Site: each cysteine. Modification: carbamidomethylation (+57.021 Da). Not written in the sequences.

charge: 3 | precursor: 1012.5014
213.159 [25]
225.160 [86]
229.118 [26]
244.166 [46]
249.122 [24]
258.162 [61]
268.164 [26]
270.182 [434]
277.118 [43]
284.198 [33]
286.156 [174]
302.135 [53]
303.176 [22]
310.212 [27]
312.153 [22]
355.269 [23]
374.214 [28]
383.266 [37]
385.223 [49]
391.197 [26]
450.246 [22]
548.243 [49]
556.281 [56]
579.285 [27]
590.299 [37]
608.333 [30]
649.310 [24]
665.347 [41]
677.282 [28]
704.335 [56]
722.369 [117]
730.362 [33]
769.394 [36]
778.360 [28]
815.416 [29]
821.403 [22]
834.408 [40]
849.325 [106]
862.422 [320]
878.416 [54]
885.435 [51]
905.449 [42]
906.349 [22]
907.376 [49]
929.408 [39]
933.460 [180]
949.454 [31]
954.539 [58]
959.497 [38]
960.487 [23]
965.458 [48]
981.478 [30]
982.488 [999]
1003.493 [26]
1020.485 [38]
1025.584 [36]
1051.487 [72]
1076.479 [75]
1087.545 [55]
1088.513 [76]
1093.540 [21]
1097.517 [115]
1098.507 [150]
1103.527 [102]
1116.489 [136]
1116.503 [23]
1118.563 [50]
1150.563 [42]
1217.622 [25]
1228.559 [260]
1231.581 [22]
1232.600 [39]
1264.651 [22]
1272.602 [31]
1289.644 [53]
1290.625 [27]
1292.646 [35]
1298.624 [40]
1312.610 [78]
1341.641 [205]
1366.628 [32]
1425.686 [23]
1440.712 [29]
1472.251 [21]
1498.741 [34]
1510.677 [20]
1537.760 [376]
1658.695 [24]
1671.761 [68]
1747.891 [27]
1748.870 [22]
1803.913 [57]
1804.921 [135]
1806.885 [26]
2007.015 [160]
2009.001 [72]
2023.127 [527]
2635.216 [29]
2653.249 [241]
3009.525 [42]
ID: AVVLPTGYEEGDGPLPVLMDPYGGPHAQR - high, 99%
PTMs: none
Theoretical neutral mass: 3034.4859 Da
Precursor error: -1.1 ppm
Matched intensity: 47%
Bonds covered: 17 of 28
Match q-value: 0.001
Source protein: Prolyl tripeptidyl peptidase (ptpA1, A0ABY3Z0H3)
Protein positions: 478-506
Species: Streptomyces rimosus
Measured neutral mass: 3034.482 Da
Interpreted peaks: y9 (982.488), b3 (270.182), y14 (1537.760), y11 (1228.559), y25 (2653.249), y12 (1341.641), y2-NH3 (286.156), y17 (1804.921), y7 (722.369), y10 (1097.517), internal-PVLMD (556.281), y8 (885.435), y9-NH3 (965.458), y6 (665.347), b4 (383.266), y14^2 (769.394), b15 (1498.741), y5 (608.333), y13 (1440.712), y25-H2O (2635.216), internal-PTGYEE (677.282), y3 (374.214), y16 (1747.891), internal-VLP (310.212), internal-GPL (268.164), internal-VL (213.159), y18^2 (960.487), a4 (355.269), b12 (1231.581), y2 (303.176)

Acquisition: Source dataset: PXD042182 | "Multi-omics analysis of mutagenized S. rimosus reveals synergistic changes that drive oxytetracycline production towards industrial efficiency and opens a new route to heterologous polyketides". The sample was sourced from Streptomyces rimosus subsp. rimosus. Sample conditions: material: cells. The proteins had been digested by trypsin. Mass spectrometer used: Q Exactive HF. Note that fragments of known charge are reported as if singly charged.